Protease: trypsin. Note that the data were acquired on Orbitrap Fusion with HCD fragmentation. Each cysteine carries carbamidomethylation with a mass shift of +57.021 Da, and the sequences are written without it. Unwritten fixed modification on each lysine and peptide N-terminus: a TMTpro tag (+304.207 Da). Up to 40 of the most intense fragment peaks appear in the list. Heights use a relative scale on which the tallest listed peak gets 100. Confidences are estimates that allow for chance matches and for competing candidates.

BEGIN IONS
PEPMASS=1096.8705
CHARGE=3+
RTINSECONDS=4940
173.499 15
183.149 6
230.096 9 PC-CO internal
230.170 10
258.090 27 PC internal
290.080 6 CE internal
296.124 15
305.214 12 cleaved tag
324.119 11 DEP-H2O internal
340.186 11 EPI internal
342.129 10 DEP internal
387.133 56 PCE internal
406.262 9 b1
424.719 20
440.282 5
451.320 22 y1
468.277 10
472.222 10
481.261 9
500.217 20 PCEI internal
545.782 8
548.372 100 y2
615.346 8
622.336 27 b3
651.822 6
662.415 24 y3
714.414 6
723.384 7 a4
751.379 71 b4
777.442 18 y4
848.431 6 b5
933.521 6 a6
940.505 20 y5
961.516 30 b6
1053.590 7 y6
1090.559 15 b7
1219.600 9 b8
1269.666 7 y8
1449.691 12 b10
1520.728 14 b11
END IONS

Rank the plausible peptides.
TTDEPIEETEAPCEISELYDNPK (secure)

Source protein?
Opalin (Opalin, A0ABK0LHC2), residues 107 to 129.

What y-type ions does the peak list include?
y1, y2, y3, y4, y5, y6 and y8.